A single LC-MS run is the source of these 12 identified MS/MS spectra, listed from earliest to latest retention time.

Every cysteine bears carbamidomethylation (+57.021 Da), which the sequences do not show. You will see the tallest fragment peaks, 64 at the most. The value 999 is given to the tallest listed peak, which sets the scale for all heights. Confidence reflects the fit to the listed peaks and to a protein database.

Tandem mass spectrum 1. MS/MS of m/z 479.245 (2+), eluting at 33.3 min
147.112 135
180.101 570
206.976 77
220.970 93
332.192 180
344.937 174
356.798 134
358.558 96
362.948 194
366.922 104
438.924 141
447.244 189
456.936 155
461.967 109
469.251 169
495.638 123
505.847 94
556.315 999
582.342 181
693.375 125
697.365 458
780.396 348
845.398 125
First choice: LM[+15.9949]DLHGQK
Certainty: secure
Peak assignments: 147.112 (y(1)), 332.192 (y(3)), 447.244 (precursor-CH4SO^2), 469.251 (y(4)), 582.342 (y(5)), 697.365 (y(6)), 780.396 (y(7)-CH4SO)

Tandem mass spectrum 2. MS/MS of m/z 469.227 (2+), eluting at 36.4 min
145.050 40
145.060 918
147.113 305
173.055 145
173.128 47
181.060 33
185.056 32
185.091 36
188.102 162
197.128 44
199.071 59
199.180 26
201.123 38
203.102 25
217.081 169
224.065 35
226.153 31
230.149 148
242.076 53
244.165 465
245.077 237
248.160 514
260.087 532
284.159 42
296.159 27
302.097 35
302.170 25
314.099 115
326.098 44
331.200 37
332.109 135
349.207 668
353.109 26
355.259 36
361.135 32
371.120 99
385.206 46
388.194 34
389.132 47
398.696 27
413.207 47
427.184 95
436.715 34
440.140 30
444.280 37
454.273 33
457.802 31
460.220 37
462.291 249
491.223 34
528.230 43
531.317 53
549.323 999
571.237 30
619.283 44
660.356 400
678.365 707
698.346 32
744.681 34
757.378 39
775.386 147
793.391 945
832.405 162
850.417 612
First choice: SGDESLTTK
Certainty: secure
Peak assignments: 145.060 (b(2)), 147.113 (y(1)), 173.055 (GD internal), 173.128 (SL-CO internal), 185.091 (TT-H2O internal), 199.071 (ES-H2O internal), 201.123 (SL internal), 203.102 (TT internal), 217.081 (ES internal), 230.149 (y(2)-H2O), 242.076 (b(3)-H2O), 245.077 (DE internal), 248.160 (y(2)), 260.087 (b(3)), 284.159 (SLT-H2O internal), 302.097 (GDE internal), 302.170 (SLT internal), 314.099 (DES-H2O internal), 331.200 (y(3)-H2O), 332.109 (DES internal), 349.207 (y(3)), 361.135 (a(4)), 371.120 (b(4)-H2O), 388.194 (y(7)-H2O^2), 389.132 (b(4)), 444.280 (y(4)-H2O), 460.220 (precursor-H2O^2), 462.291 (y(4)), 531.317 (y(5)-H2O), 549.323 (y(5)), 571.237 (b(6)-H2O), 660.356 (y(6)-H2O), 678.365 (y(6)), 775.386 (y(7)-H2O), 793.391 (y(7)), 832.405 (y(8)-H2O), 850.417 (y(8))

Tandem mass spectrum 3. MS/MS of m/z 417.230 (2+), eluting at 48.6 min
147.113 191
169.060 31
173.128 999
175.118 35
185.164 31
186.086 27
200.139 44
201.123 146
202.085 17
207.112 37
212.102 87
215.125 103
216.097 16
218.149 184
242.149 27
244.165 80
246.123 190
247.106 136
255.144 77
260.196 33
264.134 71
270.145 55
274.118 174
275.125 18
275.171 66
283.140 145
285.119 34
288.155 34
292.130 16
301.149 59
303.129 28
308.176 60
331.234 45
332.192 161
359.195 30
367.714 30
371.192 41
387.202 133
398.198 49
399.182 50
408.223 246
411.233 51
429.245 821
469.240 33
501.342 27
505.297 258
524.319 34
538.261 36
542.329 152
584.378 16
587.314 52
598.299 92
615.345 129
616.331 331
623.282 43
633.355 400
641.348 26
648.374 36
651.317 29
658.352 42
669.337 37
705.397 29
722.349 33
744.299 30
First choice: QYLPGGAK
Certainty: secure
Peak assignments: 147.113 (y(1)), 186.086 (GGA internal), 200.139 (y(2)-H2O), 201.123 (y(2)-NH3), 212.102 (PGG internal), 215.125 (y(5)^2), 218.149 (y(2)), 264.134 (a(2)), 274.118 (b(2)-H2O), 275.171 (y(3)), 283.140 (PGGA internal), 292.130 (b(2)), 332.192 (y(4)), 387.202 (b(3)-H2O), 408.223 (precursor-H2O^2), 429.245 (y(5)), 542.329 (y(6)), 598.299 (b(6)-H2O), 669.337 (b(7)-H2O), 705.397 (y(7))

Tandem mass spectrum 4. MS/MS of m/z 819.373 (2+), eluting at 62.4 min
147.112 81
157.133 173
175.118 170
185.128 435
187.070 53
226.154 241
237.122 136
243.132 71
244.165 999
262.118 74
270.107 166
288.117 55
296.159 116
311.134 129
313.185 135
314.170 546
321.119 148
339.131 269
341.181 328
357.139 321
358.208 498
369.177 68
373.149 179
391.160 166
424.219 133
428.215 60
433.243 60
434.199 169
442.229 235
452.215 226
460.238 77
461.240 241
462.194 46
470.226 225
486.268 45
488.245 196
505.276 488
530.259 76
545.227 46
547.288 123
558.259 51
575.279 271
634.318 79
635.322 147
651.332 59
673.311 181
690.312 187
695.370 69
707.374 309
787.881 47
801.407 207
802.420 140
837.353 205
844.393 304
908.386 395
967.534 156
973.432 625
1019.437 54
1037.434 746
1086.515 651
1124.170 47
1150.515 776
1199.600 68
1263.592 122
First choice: EGTSIIEAM[+15.9949]QQSGDR
Certainty: secure
Peak assignments: 175.118 (y(1)), 187.070 (b(2)), 270.107 (b(3)-H2O), 288.117 (b(3)), 296.159 (IEA-H2O internal), 314.170 (IEA internal), 357.139 (b(4)-H2O), 434.199 (y(4)), 470.226 (b(5)-H2O), 545.227 (y(5)-NH3), 690.312 (y(6)), 801.407 (b(8)), 837.353 (y(7)), 844.393 (y(8)-CH4SO), 908.386 (y(8)), 973.432 (y(9)-CH4SO), 1019.437 (y(9)-H2O), 1037.434 (y(9)), 1086.515 (y(10)-CH4SO), 1150.515 (y(10)), 1199.600 (y(11)-CH4SO), 1263.592 (y(11))

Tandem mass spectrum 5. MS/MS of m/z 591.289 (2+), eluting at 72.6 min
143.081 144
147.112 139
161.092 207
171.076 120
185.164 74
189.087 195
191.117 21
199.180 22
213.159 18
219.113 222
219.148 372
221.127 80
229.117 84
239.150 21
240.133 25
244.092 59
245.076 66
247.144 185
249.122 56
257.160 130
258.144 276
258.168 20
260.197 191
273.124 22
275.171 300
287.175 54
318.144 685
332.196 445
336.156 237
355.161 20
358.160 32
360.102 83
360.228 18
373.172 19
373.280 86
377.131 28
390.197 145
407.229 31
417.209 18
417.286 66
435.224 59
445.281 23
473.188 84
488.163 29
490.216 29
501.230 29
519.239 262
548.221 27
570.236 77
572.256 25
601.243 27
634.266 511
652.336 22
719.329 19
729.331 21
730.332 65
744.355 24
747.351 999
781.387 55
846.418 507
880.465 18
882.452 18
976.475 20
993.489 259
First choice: STFVIDEDQK
Certainty: secure
Peak assignments: 147.112 (y(1)), 161.092 (a(2)), 171.076 (b(2)-H2O), 185.164 (VI-CO internal), 189.087 (b(2)), 213.159 (VI internal), 219.148 (FV-CO internal), 221.127 (TF-CO internal), 229.117 (ID internal), 244.092 (DQ internal), 245.076 (DE internal), 247.144 (FV internal), 249.122 (TF internal), 257.160 (y(2)-H2O), 258.144 (y(2)-NH3), 275.171 (y(2)), 318.144 (b(3)-H2O), 336.156 (b(3)), 358.160 (IDE internal), 360.102 (DED internal), 360.228 (FVI internal), 373.172 (y(3)-NH3), 390.197 (y(3)), 407.229 (a(4)), 417.209 (b(4)-H2O), 435.224 (b(4)), 473.188 (IDED internal), 488.163 (DEDQ internal), 501.230 (y(4)-H2O), 519.239 (y(4)), 634.266 (y(5)), 747.351 (y(6)), 846.418 (y(7)), 993.489 (y(8))

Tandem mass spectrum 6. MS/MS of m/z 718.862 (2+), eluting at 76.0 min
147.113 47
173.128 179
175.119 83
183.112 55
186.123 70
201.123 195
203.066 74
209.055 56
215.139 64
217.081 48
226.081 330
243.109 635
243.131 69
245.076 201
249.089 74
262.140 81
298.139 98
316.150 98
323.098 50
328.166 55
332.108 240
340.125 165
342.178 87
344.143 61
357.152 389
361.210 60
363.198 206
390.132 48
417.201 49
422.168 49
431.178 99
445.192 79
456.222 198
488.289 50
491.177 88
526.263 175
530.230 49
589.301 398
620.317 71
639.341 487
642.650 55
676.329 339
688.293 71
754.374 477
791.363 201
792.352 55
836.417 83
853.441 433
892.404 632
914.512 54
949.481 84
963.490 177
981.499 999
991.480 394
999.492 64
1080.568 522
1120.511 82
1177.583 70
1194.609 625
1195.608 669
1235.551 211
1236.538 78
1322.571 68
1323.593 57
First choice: NQNVQVDLYTSR
Certainty: secure
Peak assignments: 175.119 (y(1)), 226.081 (b(2)-NH3), 243.109 (b(2)), 340.125 (b(3)-NH3), 342.178 (QNV internal), 357.152 (b(3)), 363.198 (y(3)), 456.222 (b(4)), 526.263 (y(4)), 589.301 (y(10)-NH3^2), 639.341 (y(5)), 754.374 (y(6)), 836.417 (y(7)-NH3), 853.441 (y(7)), 963.490 (y(8)-H2O), 981.499 (y(8)), 1080.568 (y(9)), 1177.583 (y(10)-NH3), 1194.609 (y(10)), 1195.608 (y(10) 13C)
Likely also present: LSDEVTDSPMVDK (2+), giving 147.113 (y(1)), 201.123 (b(2)), 262.140 (y(2)), 316.150 (b(3)), 361.210 (y(3)), 445.192 (b(4)), 676.329 (y(6)), 791.363 (y(7)), 892.404 (y(8)), 991.480 (y(9)), 1120.511 (y(10)), 1235.551 (y(11)), 1322.571 (y(12))

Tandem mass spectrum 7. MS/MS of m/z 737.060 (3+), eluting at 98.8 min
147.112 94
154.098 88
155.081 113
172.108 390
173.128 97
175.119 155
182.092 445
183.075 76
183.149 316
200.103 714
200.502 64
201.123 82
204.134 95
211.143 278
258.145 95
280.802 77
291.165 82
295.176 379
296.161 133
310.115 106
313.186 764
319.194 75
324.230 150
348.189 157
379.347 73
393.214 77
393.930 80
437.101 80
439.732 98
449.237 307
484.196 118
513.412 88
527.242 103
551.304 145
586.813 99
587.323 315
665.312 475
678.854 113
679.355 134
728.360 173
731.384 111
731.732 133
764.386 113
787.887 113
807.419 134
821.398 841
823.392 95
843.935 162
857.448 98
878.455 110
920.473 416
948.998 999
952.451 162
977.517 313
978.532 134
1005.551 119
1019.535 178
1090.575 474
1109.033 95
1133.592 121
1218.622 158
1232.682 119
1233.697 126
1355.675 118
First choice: QAIPLIMSHQAVVGVSETGSGK
Certainty: secure
Peak assignments: 147.112 (y(1)), 172.108 (a(2)), 182.092 (b(2)-H2O), 183.075 (b(2)-NH3), 183.149 (IP-CO internal), 200.103 (b(2)), 204.134 (y(2)), 211.143 (IP internal), 291.165 (y(3)), 295.176 (b(3)-H2O), 296.161 (b(3)-NH3), 313.186 (b(3)), 324.230 (IPL internal), 348.189 (y(4)), 393.214 (b(4)-NH3), 449.237 (y(5)), 484.196 (MSHQ internal), 551.304 (b(10)-H2O^2), 586.813 (b(11)-H2O^2), 665.312 (y(7)), 679.355 (PLIMSH internal), 731.384 (precursor-NH3^3), 764.386 (y(8)), 821.398 (y(9)), 843.935 (y(17)^2), 920.473 (y(10)), 948.998 (y(19)^2), 1005.551 (y(20)^2), 1019.535 (y(11)), 1090.575 (y(12)), 1218.622 (y(13)), 1355.675 (y(14))

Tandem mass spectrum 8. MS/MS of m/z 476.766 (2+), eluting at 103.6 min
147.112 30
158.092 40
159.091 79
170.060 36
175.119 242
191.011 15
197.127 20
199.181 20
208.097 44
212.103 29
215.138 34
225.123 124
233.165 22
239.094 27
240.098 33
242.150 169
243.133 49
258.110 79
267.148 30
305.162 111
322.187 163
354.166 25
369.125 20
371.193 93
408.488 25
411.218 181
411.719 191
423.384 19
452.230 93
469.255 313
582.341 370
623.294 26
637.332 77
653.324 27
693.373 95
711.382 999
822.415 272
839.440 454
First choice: IQELFFR
Certainty: secure
Peak assignments: 158.092 (y(1)-NH3), 175.119 (y(1)), 215.138 (EL-CO internal), 225.123 (b(2)-NH3), 240.098 (QE-H2O internal), 242.150 (b(2)), 243.133 (EL internal), 258.110 (QE internal), 305.162 (y(2)-NH3), 322.187 (y(2)), 354.166 (b(3)-NH3), 371.193 (b(3)), 411.218 (y(6)-H2O^2), 411.719 (y(6)-H2O^2 13C), 452.230 (y(3)-NH3), 469.255 (y(3)), 582.341 (y(4)), 693.373 (y(5)-H2O), 711.382 (y(5)), 822.415 (y(6)-NH3), 839.440 (y(6))

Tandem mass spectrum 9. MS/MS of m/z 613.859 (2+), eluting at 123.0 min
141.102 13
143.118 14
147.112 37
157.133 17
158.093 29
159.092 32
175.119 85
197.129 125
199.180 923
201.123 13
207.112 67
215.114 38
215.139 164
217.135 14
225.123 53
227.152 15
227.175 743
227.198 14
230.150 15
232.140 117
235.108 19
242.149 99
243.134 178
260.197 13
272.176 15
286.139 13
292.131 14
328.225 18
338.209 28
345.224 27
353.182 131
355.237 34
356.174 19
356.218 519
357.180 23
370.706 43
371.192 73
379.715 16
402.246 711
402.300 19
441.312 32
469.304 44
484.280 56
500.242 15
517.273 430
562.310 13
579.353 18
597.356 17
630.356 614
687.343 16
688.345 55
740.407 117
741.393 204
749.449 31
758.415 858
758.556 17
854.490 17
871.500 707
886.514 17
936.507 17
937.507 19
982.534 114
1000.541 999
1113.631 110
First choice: LLEIQLDGLGR
Certainty: secure
Peak assignments: 158.093 (y(1)-NH3), 175.119 (y(1)), 199.180 (a(2)), 215.114 (y(2)-NH3), 215.139 (LE-CO internal), 225.123 (LE-H2O internal), 227.175 (b(2)), 232.140 (y(2)), 242.149 (IQ internal), 243.134 (LE internal), 286.139 (LDG internal), 328.225 (a(3)), 338.209 (b(3)-H2O), 345.224 (y(3)), 353.182 (EIQ-H2O internal), 355.237 (IQL internal), 356.218 (b(3)), 370.706 (y(7)-H2O^2), 371.192 (EIQ internal), 379.715 (y(7)^2), 402.246 (y(4)), 469.304 (b(4)), 484.280 (LEIQ internal), 500.242 (y(5)-NH3), 517.273 (y(5)), 579.353 (b(5)-H2O), 597.356 (b(5)), 630.356 (y(6)), 740.407 (y(7)-H2O), 741.393 (y(7)-NH3), 758.415 (y(7)), 871.500 (y(8)), 982.534 (y(9)-H2O), 1000.541 (y(9)), 1113.631 (y(10))

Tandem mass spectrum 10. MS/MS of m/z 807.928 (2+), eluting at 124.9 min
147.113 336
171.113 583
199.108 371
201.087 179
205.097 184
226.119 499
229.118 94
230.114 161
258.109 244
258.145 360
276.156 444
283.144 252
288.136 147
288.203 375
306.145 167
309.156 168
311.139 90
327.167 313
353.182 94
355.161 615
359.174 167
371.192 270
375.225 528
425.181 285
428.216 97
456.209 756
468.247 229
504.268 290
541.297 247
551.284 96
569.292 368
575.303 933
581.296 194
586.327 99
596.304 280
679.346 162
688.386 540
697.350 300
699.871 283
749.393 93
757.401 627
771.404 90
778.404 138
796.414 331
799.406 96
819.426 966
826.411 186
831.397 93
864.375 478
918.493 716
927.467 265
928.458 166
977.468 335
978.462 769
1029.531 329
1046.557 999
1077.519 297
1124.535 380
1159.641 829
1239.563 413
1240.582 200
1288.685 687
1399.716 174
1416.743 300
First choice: TPQELQVMIAEVEK
Certainty: secure
Peak assignments: 147.113 (y(1)), 171.113 (a(2)), 199.108 (b(2)), 201.087 (AE internal), 226.119 (PQ internal), 229.118 (EV internal), 230.114 (QE-CO internal), 258.109 (QE internal), 258.145 (y(2)-H2O), 276.156 (y(2)), 309.156 (b(3)-H2O), 327.167 (b(3)), 353.182 (QEL-H2O internal), 355.161 (PQE internal), 359.174 (QVM internal), 371.192 (QEL internal), 375.225 (y(3)), 428.216 (a(4)), 456.209 (b(4)), 468.247 (PQEL internal), 504.268 (y(4)), 541.297 (a(5)), 551.284 (b(5)-H2O), 569.292 (b(5)), 575.303 (y(5)), 596.304 (PQELQ internal), 679.346 (b(6)-H2O), 688.386 (y(6)), 697.350 (b(6)), 699.871 (y(12)-H2O^2), 757.401 (y(13)^2), 778.404 (b(7)-H2O), 796.414 (b(7)), 799.406 (precursor-NH3^2), 819.426 (y(7)), 918.493 (y(8)), 927.467 (b(8)), 1029.531 (y(9)-NH3), 1046.557 (y(9)), 1159.641 (y(10)), 1288.685 (y(11)), 1399.716 (y(12)-NH3), 1416.743 (y(12))

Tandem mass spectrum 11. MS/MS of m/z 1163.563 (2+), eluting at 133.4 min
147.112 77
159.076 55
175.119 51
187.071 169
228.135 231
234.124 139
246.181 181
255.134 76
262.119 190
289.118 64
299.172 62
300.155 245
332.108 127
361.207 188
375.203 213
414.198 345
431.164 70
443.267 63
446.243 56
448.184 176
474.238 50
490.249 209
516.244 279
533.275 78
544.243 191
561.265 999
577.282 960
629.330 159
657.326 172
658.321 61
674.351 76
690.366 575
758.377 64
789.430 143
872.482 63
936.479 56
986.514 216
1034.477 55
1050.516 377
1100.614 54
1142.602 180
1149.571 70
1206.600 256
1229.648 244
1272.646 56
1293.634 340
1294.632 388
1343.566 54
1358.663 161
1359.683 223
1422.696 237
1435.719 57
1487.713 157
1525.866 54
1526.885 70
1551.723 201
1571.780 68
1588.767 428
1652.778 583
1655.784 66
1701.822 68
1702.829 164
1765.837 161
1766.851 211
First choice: DALNFITEESGVNM[+15.9949]VISEDVK
Certainty: probable
Alternatives: DALNFITEESGVNM[+15.9949]VLSEDVK, outside chance
Leucine and isoleucine cannot be told apart here.
Peak assignments under the best match: 147.112 (y(1)), 159.076 (a(2)), 187.071 (b(2)), 228.135 (LN internal), 234.124 (NF-CO internal), 246.181 (y(2)), 262.119 (NF internal), 299.172 (ALN internal), 300.155 (b(3)), 332.108 (SED internal), 361.207 (y(3)), 375.203 (LNF internal), 414.198 (b(4)), 446.243 (ALNF internal), 474.238 (NM[+15.9949]VI internal), 490.249 (y(4)), 533.275 (a(5)), 544.243 (b(5)-NH3), 561.265 (b(5)), 577.282 (y(5)), 657.326 (b(6)-NH3), 674.351 (b(6)), 690.366 (y(6)), 758.377 (b(7)-NH3), 789.430 (y(7)), 936.479 (y(8)), 986.514 (y(9)-CH4SO), 1050.516 (y(9)), 1142.602 (y(11)-CH4SO), 1149.571 (y(10)), 1206.600 (y(11)), 1293.634 (y(12)), 1294.632 (y(12) 13C), 1487.713 (y(14)-CH4SO), 1551.723 (y(14)), 1588.767 (y(15)-CH4SO), 1652.778 (y(15)), 1765.837 (y(16)), 1766.851 (y(16) 13C)

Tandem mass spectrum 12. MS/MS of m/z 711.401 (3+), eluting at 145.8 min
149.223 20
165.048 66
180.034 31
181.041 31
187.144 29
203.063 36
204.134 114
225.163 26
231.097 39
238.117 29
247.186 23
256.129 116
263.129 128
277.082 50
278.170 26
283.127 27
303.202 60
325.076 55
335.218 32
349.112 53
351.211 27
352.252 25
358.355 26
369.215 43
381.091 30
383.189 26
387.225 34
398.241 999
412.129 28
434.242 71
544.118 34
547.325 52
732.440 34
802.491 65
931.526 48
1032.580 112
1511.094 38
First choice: ATTIVSEALTLTEAALLMVGK
Certainty: probable
Peak assignments: 204.134 (y(2)), 256.129 (b(3)-H2O), 303.202 (y(3)), 369.215 (b(4)-H2O), 387.225 (b(4)), 434.242 (y(4)), 547.325 (y(5)), 802.491 (y(8)), 931.526 (y(9)), 1032.580 (y(10))

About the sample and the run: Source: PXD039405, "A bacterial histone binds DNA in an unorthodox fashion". Sample conditions: organism: Bdellovibrio bacteriovorus; material: cells; extract: whole cell extract; method: Q Exactive, HCD, 120 min gradient. The proteins had been digested by trypsin. Precursor fragmentation: HCD.